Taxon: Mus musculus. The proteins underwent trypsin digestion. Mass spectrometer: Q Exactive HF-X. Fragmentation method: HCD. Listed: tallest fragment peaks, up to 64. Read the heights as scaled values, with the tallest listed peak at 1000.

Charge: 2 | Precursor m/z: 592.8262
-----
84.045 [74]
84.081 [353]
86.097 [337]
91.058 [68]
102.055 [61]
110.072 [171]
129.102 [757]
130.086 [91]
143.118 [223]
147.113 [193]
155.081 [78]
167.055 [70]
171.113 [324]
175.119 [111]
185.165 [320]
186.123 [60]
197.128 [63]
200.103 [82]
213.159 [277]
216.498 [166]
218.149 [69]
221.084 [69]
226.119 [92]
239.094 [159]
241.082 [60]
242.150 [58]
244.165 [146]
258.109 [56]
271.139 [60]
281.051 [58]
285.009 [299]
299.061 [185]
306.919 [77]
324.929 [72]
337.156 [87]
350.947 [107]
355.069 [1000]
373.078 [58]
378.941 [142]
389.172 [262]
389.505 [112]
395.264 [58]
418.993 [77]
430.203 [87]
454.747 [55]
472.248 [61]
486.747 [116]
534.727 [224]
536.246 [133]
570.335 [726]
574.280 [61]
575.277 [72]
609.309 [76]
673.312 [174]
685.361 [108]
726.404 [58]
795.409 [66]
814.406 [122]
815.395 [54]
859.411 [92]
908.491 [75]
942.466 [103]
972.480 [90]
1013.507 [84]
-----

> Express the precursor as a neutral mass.
Multiplying (m/z − 1.00728) by 2 gives a neutral mass of 1183.638 Da.

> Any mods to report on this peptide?
Yes, it is modified: oxidation on M9.

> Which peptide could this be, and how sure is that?
LVISVHGGM(+15.99)QK
Chance of being right: 99%

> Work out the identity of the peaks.
y1 +K at 147.11; y5 at 536.25; y6 +H at 673.31; y6++ at 337.16; y8 +SV at 859.41; y8++ at 430.20; y9 +I at 972.48; y9++ at 486.75; b2 +LV at 213.16; y1-H2O at 129.10; y1-NH3 at 130.09; y5-CH4SO at 472.25; y6-CH4SO at 609.31; y8-CH4SO at 795.41; y9-CH4SO at 908.49; y9-CH4SO++ at 454.75; b4-H2O at 395.26; a2 at 185.17; Imm-Q-NH3 at 84.05; Imm-K-NH3 at 84.08; Imm-L/I at 86.10; Imm-H at 110.07

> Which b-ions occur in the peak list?
b2.